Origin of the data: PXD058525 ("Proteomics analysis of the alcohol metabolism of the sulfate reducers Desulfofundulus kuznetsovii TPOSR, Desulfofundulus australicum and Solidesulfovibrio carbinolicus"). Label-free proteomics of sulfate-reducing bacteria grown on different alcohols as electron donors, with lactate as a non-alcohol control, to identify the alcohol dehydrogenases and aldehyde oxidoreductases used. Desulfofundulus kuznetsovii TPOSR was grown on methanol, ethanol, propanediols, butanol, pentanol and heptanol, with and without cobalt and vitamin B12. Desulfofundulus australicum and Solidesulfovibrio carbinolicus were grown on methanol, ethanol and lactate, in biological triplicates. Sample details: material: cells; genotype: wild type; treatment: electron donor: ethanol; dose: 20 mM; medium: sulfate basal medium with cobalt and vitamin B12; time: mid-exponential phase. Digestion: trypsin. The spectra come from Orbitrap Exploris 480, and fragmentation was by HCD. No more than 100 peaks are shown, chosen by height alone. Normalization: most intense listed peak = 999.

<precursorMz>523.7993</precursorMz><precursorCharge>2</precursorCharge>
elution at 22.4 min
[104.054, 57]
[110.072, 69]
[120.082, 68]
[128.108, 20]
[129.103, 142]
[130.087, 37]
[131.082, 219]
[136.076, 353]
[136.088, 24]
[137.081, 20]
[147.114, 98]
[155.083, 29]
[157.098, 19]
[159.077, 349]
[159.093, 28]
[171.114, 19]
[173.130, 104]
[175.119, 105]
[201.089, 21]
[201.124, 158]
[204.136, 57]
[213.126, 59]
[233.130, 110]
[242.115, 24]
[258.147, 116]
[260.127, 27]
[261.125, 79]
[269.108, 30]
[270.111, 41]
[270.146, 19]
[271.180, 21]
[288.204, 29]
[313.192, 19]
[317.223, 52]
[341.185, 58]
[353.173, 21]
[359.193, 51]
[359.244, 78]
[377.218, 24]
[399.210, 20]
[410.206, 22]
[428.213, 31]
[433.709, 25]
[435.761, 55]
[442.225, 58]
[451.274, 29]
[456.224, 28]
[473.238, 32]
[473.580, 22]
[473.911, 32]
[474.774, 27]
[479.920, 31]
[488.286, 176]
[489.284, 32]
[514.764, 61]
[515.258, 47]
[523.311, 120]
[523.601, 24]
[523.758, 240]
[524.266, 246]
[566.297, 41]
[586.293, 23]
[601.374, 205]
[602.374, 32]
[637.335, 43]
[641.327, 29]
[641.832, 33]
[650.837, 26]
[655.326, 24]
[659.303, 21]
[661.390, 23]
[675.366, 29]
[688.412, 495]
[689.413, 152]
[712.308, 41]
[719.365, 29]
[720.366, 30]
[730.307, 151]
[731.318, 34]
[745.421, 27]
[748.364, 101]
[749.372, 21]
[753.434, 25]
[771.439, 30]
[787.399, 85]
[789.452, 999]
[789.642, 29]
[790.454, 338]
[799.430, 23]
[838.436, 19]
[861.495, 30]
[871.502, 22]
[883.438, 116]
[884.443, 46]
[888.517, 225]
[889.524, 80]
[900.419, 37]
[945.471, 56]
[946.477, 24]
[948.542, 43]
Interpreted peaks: 175.119 [y1 +R], 288.204 [y2 +I], 359.244 [y3 +A], 488.286 [y4 +E], 601.374 [y5 +I], 688.412 [y6 +S], 789.452 [y7 +T], 888.517 [y8 +V], 159.077 [b2 +SA], 258.147 [b3 +V], 359.193 [b4 +T], 271.180 [y2-NH3], 771.439 [y7-H2O], 871.502 [y8-NH3], 435.761 [y8-H2O^2+], 341.185 [b4-H2O], 428.213 [b5-H2O], 131.082 [a2], 171.114 [int. AV], 173.130 [int. VT-CO], 201.089 [int. EA], 201.124 [int. VT], 489.284 [y4 M+1], 602.374 [y5 M+1], 689.413 [y6 M+1], 790.454 [y7 M+1], 889.524 [y8 M+1]
Candidate: SAVTSIEAIR (confidence 99%)
Elemental formula: C44H79N13O16; Explained intensity: 52%; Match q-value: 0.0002; Neutral mass: 1045.584 Da; Order not shown by the fragments: S1-A2